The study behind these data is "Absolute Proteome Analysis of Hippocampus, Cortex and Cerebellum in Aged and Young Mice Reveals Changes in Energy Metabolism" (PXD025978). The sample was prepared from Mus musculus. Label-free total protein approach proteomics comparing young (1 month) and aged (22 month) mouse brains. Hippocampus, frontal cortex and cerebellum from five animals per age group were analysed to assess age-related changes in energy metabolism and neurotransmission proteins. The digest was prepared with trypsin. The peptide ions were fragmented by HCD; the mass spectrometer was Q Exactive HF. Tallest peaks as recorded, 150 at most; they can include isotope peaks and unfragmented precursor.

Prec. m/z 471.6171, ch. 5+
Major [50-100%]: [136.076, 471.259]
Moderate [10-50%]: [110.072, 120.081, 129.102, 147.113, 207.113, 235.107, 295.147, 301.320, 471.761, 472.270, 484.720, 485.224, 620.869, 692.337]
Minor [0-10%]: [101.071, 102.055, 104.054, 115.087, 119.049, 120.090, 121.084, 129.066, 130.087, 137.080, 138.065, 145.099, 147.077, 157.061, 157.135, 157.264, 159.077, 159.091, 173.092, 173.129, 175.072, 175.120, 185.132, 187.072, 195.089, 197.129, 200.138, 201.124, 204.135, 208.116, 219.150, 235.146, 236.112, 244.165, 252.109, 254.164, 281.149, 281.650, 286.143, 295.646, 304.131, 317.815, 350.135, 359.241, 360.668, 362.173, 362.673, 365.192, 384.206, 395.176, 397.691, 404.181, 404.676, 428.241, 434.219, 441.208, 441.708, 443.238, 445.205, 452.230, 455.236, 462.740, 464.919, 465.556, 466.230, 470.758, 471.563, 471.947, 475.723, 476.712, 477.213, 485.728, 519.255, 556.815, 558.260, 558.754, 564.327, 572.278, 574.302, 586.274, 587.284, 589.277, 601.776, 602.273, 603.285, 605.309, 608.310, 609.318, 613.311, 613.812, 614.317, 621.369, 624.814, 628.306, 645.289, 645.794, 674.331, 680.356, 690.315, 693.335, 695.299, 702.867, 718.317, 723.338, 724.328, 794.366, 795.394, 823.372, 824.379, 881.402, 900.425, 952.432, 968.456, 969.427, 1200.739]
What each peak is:
y1	147.11
y2	204.14
y5	455.24
y6	586.27
y7	723.34
y7++	362.17
y8	794.37
y8++	397.69
y9	881.40
y9++	441.21
y10	968.46
y10++	484.72
y11++	558.26
y12++	601.78
y13++	645.29
b2	235.11
b3	350.14
b9	952.43
b9++	476.71
y1-H2O	129.10
y1-NH3	130.09
y10-H2O++	475.72
a2	207.11
internal SS-CO	147.08
internal SS-H2O	157.06
internal SA	159.08
internal LS-CO	173.13
internal SS	175.07
internal AD	187.07
internal GH	195.09
internal LS	201.12
internal GGH	252.11
M immonium	104.05
H immonium	110.07
F immonium	120.08
Y immonium	136.08
F immonium isotope	121.08
Y immonium isotope	137.08
a2 isotope	208.12
b2 isotope	236.11
y7++ isotope	362.67
y9++ isotope	441.71
b9++ isotope	477.21
y10++ isotope	485.22
y10++ 2nd isotope	485.73
y12++ isotope	602.27
y13++ isotope	645.79
Best match: YADSSGRNTLSSFSSAHMGGHGK, 0.99
Elemental formula: C97H148N32O35S
Calculated mass: 2353.0506 Da
Precursor error: -0.6 ppm
Bonds covered: 14 of 22
Protein: Myotubularin-related protein 5 (Sbf1, Q6ZPE2)
Organism: Mus musculus
Precursor neutral mass: 2353.049 Da
Stretches of unproven order: Y1-A2, S4-T9, G19-H21